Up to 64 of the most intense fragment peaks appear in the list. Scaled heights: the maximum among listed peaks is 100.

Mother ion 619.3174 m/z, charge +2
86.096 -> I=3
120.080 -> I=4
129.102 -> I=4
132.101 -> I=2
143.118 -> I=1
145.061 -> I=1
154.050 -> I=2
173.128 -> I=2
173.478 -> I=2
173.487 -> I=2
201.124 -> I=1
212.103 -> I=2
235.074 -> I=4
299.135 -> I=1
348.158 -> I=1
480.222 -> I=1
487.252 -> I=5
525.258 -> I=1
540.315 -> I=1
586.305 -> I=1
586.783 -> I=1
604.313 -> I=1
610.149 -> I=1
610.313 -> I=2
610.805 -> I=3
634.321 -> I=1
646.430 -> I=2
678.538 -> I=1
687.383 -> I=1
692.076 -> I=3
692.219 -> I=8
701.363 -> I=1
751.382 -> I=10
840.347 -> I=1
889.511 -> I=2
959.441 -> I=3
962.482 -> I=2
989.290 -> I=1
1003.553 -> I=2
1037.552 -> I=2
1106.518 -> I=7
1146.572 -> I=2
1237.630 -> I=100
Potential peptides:
1. SM[+15.9949]LKQFPNSGL (prob. 0.99)
Mods: oxidation on M2
Formula: C54H88N14O17S
Theoretical neutral mass: 1236.6173 Da
Mass error: +2.4 ppm
Share of listed intensity explained: 77%
Source protein: Trinucleotide repeat-containing gene 6B protein (TNRC6B, Q9UPQ9)
Residues: 1240-1250
Observed mass: 1236.620 Da
Order taken from the database: S1-M2, K4-Q5, P7-N8
Fragment ions:
86.096: immonium L/I
120.080: immonium F
132.101: y1+
235.074: b2+
299.135: PNS internal
348.158: b3+
487.252: y5+
525.258: b9++
540.315: b5-CH4SO+
586.305: b5-H2O+
604.313: b5+
610.313: precursor-H2O++
610.805: precursor-NH3++
634.321: y6+
687.383: b6-CH4SO+
751.382: b6+
962.482: b8+
1003.553: y9+
1106.518: b10+
1237.630: precursor+

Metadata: The specimen is from Homo sapiens. The sample: run type: fraction series; strain: SK-N-MC expressing HLA-A*02:01; material: cells; health: Ewing sarcoma; treatment: untreated; extract: HLA class I peptides (bb7.2 immunoprecipitation); fraction: 2. A protease was not used on the sample before the peptides were measured. Mass spectrometer used: Orbitrap Fusion.